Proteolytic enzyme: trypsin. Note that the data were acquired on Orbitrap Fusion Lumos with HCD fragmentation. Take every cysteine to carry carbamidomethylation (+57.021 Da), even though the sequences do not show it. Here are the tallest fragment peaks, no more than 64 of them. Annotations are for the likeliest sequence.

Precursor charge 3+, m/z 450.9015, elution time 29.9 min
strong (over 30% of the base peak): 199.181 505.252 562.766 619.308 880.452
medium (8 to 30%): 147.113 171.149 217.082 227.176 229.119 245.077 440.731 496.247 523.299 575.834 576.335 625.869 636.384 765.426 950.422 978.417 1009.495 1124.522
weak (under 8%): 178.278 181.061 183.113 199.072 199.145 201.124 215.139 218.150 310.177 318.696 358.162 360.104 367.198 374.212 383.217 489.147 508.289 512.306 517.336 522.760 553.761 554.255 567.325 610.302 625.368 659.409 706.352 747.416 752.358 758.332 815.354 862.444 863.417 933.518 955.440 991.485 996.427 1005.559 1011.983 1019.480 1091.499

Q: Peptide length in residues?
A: It contains 11 residues.

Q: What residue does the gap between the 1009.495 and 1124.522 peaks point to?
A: The observed gap, 115.027, agrees with the residue mass of aspartate (D), 115.027.

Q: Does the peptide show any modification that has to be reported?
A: No modifications to list.

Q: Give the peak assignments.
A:
mz,ion
147.113,y1 +K
310.177,y2 +Y
367.198,y3 +G
523.299,y4 +R
636.384,y5 +I
318.696,y5++
765.426,y6 +E
383.217,y6++
880.452,y7 +D
440.731,y7++
1009.495,y8 +E
505.252,y8++
1124.522,y9 +D
562.766,y9++
619.308,y10++ +L
227.176,b2 +LL
747.416,y6-H2O
374.212,y6-H2O++
862.444,y7-H2O
991.485,y8-H2O
496.247,y8-H2O++
553.761,y9-H2O++
554.255,y9-NH3++
610.302,y10-H2O++
199.181,a2
201.124,int(LD-CO)
217.082,int(DE-CO)
229.119,int(LD)
245.077,int(DE)
358.162,int(LDE)
360.104,int(DED)
489.147,int(DEDE)

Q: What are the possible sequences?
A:
#1 LLDEDEIRGYK (0.99)

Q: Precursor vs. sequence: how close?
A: The m/z should be 450.9015 in theory, so the error is 0.0 ppm.